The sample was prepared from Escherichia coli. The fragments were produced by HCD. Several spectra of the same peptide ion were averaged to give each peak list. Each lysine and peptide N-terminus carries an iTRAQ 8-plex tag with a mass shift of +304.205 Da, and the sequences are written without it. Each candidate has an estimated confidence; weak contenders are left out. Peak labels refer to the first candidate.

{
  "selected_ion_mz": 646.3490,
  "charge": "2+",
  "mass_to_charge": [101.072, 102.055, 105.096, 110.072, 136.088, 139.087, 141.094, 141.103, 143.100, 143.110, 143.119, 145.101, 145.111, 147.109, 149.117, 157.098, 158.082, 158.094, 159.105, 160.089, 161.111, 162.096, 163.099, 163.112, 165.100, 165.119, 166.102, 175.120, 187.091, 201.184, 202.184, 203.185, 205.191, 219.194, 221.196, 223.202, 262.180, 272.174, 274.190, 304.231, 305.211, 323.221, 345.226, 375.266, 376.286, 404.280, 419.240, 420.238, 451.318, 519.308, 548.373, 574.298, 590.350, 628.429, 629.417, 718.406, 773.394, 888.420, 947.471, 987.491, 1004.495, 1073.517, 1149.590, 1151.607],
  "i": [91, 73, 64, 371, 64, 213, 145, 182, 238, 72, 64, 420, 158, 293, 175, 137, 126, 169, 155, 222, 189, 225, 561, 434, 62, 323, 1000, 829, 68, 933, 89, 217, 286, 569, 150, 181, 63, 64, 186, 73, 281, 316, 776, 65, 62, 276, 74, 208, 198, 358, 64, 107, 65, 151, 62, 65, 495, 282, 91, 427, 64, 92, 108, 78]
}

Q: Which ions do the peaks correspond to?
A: 175.120: y1 | 345.226: y3 | 574.298: y6 | 773.394: y8 | 888.420: y9 | 404.280: b1 | 519.308: b2 | 590.350: b3 | 718.406: b4 | 947.471: b7 | 1004.495: b8 | 158.094: y1-NH3 | 376.286: a1 | 101.072: immonium Q | 305.211: intact tag

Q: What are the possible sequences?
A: VDAQGGDGIR
Posterior probability: 0.99

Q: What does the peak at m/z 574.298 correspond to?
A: m/z 574.298 is assigned as y6, that is, the last 6 residues (GGDGIR), charge 1+.